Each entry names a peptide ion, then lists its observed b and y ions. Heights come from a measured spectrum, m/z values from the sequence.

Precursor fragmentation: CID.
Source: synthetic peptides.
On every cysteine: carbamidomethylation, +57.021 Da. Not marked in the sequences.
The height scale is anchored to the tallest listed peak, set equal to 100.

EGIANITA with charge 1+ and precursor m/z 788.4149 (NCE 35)
304.187,2% = y3
485.235,22% = b5
489.267,19% = y5
598.320,100% = b6
602.351,36% = y6
659.372,8% = y7
699.367,94% = b7

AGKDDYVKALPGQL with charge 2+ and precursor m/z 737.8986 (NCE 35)
260.160,3% = y2
317.182,2% = y3
372.188,3% = b4
414.235,57% = y4
487.215,12% = b5
494.795,1% = y9++
527.319,11% = y5
579.811,2% = b11++
598.356,2% = y6
608.322,3% = b12++
609.822,1% = y11++
650.278,8% = b6
672.351,40% = b13++
673.869,16% = y12++
702.380,2% = y13++
726.451,12% = y7
749.346,13% = b7
825.519,11% = y8
877.441,8% = b8
948.479,9% = b9
988.583,10% = y9
1061.563,100% = b10
1103.609,7% = y10
1158.615,2% = b11
1215.637,3% = b12
1218.636,8% = y11

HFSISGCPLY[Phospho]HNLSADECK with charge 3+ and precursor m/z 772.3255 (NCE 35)
276.110,2% = y4++
285.135,24% = b2
307.143,5% = y2
311.629,3% = y5++
315.156,3% = b6++
355.145,5% = y6++
372.167,4% = b3
395.171,3% = b7++
411.687,3% = y7++
436.186,7% = y3
443.697,7% = b8++
485.251,6% = b4
500.239,5% = b9++
537.238,6% = y9++
551.213,4% = y4
572.283,6% = b5
621.754,10% = b10++
622.250,12% = y5
629.304,4% = b6
658.753,15% = y10++
690.284,11% = b11++
709.282,26% = y6
715.294,6% = y11++
747.305,17% = b12++
763.821,60% = y12++
789.335,16% = b7
803.847,17% = b13++
822.366,12% = y7
843.836,4% = y13++
847.363,8% = b14++
872.347,16% = y14++
882.882,2% = b15++
886.388,2% = b8
915.863,30% = y15++
936.409,14% = y8
940.395,25% = b16++
972.405,9% = y16++
999.472,7% = b9
1004.917,18% = b17++
1015.921,100% = y17++
1073.468,19% = y9
1084.932,5% = b18++
1089.455,33% = y18++
1242.501,6% = b10
1316.498,6% = y10
1379.560,1% = b11
1526.635,3% = y12

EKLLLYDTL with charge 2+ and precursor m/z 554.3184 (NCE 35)
233.150,22% = y2
242.660,2% = b4++
258.145,6% = b2
299.202,1% = b5++
348.177,69% = y3
371.229,10% = b3
380.734,2% = b6++
438.247,3% = b7++
484.313,44% = b4
488.771,44% = b8++
489.797,11% = y8++
511.240,100% = y4
597.397,50% = b5
624.324,83% = y5
737.408,12% = y6
760.460,82% = b6
850.492,22% = y7
875.487,15% = b7
976.535,24% = b8

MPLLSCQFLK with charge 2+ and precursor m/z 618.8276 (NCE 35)
229.101,3% = b2
260.197,3% = y2
342.185,37% = b3
407.265,5% = y3
448.239,1% = y7++
455.269,16% = b4
504.781,9% = y8++
535.324,4% = y4
542.301,4% = b5
553.307,100% = y9++
695.354,15% = y5
702.331,2% = b6
782.387,94% = y6
830.390,5% = b7
895.471,53% = y7
977.458,8% = b8
1008.555,32% = y8
1090.542,13% = b9
1105.607,20% = y9

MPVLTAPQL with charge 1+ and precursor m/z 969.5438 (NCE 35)
328.169,5% = b3
357.213,18% = y3
428.250,7% = y4
441.253,2% = b4
529.298,4% = y5
542.301,6% = b5
613.338,65% = b6
642.382,8% = y6
710.391,3% = b7
741.451,19% = y7
838.503,100% = y8

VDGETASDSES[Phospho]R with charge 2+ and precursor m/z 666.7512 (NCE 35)
215.103,3% = b2
272.124,2% = b3
342.117,2% = y2
401.167,7% = b4
466.671,5% = y8++
502.214,7% = b5
558.192,9% = y4
559.703,11% = y10++
573.251,12% = b6
617.217,100% = y11++
673.219,2% = y5
760.251,24% = y6
775.310,7% = b8
831.288,16% = y7
932.336,21% = y8
991.385,1% = b10
1118.400,6% = y10

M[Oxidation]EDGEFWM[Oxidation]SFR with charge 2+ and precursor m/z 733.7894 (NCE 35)
277.085,19% = b2
322.187,12% = y2
371.671,2% = y5++
392.112,20% = b3
409.219,57% = y3
445.205,3% = y6++
449.134,11% = b4
538.237,7% = y8++
556.255,75% = y4
578.176,37% = b5
595.750,9% = y9++
660.272,9% = y10++
725.245,54% = b6
742.334,67% = y5
889.403,100% = y6
911.324,25% = b7
1018.445,17% = y7
1058.359,20% = b8
1075.467,46% = y8
1145.391,5% = b9
1190.494,49% = y9
1292.460,8% = b10
1319.536,7% = y10

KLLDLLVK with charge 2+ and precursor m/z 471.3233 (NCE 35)
147.113,9% = y1
242.186,6% = b2
246.181,9% = y2
294.192,1% = y5++
350.734,1% = y6++
355.270,7% = b3
359.265,4% = y3
398.271,10% = b7++
407.276,5% = y7++
583.381,3% = b5
587.376,11% = y5
696.465,9% = b6
700.460,75% = y6
795.534,31% = b7
813.544,100% = y7

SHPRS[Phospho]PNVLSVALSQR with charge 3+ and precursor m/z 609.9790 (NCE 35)
175.119,1% = y1
225.098,28% = b2
303.178,4% = y2
322.151,2% = b3
323.129,2% = b5++
337.203,1% = y6++
371.655,2% = b6++
380.719,1% = y7++
390.210,23% = y3
428.677,7% = b7++
437.261,2% = y8++
478.252,48% = b4
486.795,8% = y9++
503.294,35% = y4
534.753,62% = b9++
543.817,7% = y10++
574.331,59% = y5
578.269,20% = b10++
592.343,35% = y11++
627.803,8% = b11++
645.250,4% = b5
663.322,55% = b12++
673.399,21% = y6
675.842,3% = y12++
719.864,29% = b13++
742.303,3% = b6
753.893,20% = y13++
760.431,56% = y7
763.380,5% = b14++
802.419,100% = y14++
827.409,4% = b15++
856.346,4% = b7
873.515,24% = y8
955.415,2% = b8
972.584,3% = y9
1183.679,2% = y11

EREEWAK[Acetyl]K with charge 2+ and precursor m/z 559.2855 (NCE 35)
272.622,10% = b4++
286.151,11% = b2
287.671,5% = y4++
317.218,40% = y2
365.661,1% = b5++
388.255,20% = y3
401.180,6% = b6++
415.194,29% = b3
486.233,20% = b7++
494.764,100% = y7++
544.236,51% = b4
574.335,24% = y4
703.377,50% = y5
730.315,17% = b5
801.353,47% = b6
832.420,24% = y6
971.458,87% = b7
988.521,16% = y7

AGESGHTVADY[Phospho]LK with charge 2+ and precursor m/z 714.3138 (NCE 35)
258.108,2% = b3
260.197,6% = y2
270.114,2% = b6++
345.140,5% = b4
370.172,2% = b8++
402.162,2% = b5
405.691,1% = b9++
445.207,2% = y7++
463.204,1% = b10++
503.227,80% = y3
513.736,19% = y8++
539.221,40% = b6
542.247,12% = y9++
584.719,11% = b11++
585.763,74% = y10++
618.253,39% = y4
640.269,29% = b7
641.261,48% = b12++
650.284,20% = y11++
678.795,34% = y12++
689.291,100% = y5
739.337,37% = b8
788.359,53% = y6
810.374,21% = b9
889.407,86% = y7
925.401,70% = b10
1026.466,23% = y8
1083.487,23% = y9
1168.431,20% = b11
1170.519,10% = y10
1281.515,45% = b12
1299.562,5% = y11

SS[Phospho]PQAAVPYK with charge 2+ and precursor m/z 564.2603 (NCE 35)
255.038,8% = b2
310.176,2% = y2
388.719,2% = y7++
407.229,100% = y3
437.245,32% = y8++
480.149,8% = b4
506.297,93% = y4
551.186,8% = b5
577.334,16% = y5
622.223,9% = b6
648.372,12% = y6
721.292,23% = b7
776.430,4% = y7
873.483,14% = y8
981.408,2% = b9

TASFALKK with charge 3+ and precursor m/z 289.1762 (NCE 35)
147.113,1% = y1
173.092,14% = b2
275.208,2% = y2
303.702,2% = y5++
347.218,100% = y6++
382.737,46% = y7++
388.292,3% = y3
459.329,5% = y4